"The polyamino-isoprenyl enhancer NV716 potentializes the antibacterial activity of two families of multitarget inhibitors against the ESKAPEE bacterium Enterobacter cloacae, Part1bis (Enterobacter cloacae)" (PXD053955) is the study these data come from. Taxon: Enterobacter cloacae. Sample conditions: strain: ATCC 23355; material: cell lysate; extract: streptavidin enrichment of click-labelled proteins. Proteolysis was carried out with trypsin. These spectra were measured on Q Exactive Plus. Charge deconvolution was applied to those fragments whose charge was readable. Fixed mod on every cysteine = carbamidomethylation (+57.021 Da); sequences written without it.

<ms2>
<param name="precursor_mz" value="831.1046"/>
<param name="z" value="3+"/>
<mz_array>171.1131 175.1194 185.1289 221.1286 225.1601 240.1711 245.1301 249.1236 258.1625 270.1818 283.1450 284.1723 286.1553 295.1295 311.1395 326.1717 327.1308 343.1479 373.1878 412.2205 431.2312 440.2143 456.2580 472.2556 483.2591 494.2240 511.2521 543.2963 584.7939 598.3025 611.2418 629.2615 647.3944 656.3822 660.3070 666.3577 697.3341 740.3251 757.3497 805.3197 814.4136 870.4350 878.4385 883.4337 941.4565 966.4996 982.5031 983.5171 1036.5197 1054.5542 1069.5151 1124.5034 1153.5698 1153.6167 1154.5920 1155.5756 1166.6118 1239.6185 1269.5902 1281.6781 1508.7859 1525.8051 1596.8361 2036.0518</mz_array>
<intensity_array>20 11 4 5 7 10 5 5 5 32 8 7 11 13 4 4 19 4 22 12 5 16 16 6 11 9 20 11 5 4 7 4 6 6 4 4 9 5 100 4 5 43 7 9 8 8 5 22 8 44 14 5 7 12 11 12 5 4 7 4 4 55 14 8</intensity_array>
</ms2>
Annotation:
284.1723  y2+
757.3497  y6+
870.4350  y7+
983.5171  y8+
1054.5542  y9+
1153.6167  y10+
1281.6781  y11+
1525.8051  y13+
1596.8361  y14+
2036.0518  y18+
171.1131  b2+
270.1818  b3+
456.2580  b4+
966.4996  b9+
1508.7859  b14+
740.3251  y6-NH3+
878.4385  b8-NH3+
185.1289  internal-IA
245.1301  internal-PF
258.1625  internal-VW-CO
286.1553  internal-VW
327.1308  internal-PDN
373.1878  internal-PFQ
440.2143  internal-PDNI
472.2556  internal-PFQV
511.2521  internal-PDNIA
543.2963  internal-PFQVA
611.2418  internal-PMNMH
656.3822  internal-PFQVAI
Best hit: GIVWPDNIAPFQVAILPMNMHK
Confidence: 0.99
Explained intensity: 68%; Backbone bonds with an ion: 12 of 21; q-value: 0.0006; Residues the ladder does not order: G1-I2, P5-I8, P10-F11, P17-M20, H21-K22